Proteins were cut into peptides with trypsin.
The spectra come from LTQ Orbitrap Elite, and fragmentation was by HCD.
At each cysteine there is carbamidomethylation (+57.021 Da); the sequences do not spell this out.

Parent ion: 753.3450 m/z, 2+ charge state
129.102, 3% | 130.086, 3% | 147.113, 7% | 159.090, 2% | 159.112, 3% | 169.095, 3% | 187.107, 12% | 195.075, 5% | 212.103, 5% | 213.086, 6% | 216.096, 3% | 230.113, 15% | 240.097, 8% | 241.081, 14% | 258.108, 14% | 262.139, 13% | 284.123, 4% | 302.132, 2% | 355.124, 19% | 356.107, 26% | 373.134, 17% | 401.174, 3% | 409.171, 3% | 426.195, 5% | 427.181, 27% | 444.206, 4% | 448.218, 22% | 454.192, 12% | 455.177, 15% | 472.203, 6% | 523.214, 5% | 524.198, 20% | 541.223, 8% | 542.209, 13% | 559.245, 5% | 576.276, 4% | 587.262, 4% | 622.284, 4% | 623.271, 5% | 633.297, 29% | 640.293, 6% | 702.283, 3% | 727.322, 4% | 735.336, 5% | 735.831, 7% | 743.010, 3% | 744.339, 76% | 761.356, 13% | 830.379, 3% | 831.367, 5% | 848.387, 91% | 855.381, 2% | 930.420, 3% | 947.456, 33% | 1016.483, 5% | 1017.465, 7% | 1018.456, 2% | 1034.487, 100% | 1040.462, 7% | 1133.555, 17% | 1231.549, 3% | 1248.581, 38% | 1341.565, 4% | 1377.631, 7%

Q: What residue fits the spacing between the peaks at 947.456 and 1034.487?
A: A gap of 87.031 fits serine (S), residue mass 87.032.

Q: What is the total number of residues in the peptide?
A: The peptide is 13 residues long.

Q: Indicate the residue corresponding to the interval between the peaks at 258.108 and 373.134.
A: The spacing of 115.026 matches aspartate (D), whose residue mass is 115.027.

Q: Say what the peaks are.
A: 147.113: y1 +K | 262.139: y2 +D | 448.218: y3 +W | 576.276: y4 +Q | 633.297: y5 +G | 761.356: y6 +Q | 848.387: y7 +S | 947.456: y8 +V | 1034.487: y9 +S | 1133.555: y10 +V | 1248.581: y11 +D | 1377.631: y12 +E | 258.108: b2 +QE | 373.134: b3 +D | 472.203: b4 +V | 930.420: b9 | 129.102: y1-H2O | 130.086: y1-NH3 | 830.379: y7-H2O | 831.367: y7-NH3 | 1016.483: y9-H2O | 1017.465: y9-NH3 | 1231.549: y11-NH3 | 240.097: b2-H2O | 241.081: b2-NH3 | 355.124: b3-H2O | 356.107: b3-NH3 | 454.192: b4-H2O | 455.177: b4-NH3 | 541.223: b5-H2O | 542.209: b5-NH3 | 640.293: b6-H2O | 727.322: b7-H2O | 855.381: b8-H2O | 1040.462: b10-H2O | 1341.565: b12-H2O | 230.113: a2 | 444.206: a4 | 744.339: p-H2O++ | 159.112: int. VS-CO | 169.095: int. VS-H2O | 187.107: int. VS | 216.096: int. SQ | 284.123: int. DVS-H2O | 302.132: int. DVS | 401.174: int. SQGQ | 159.090: immonium W

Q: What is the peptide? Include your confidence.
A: QEDVSVSQGQWDK (very strong, 99%)

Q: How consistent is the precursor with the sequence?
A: The computed m/z is 753.3470; the error is therefore -2.6 ppm.

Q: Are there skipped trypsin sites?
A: Missed sites: 0.

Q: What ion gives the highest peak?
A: mz=1034.487; ion=y9; description=the last 9 residues (SVSQGQWDK), charge 1+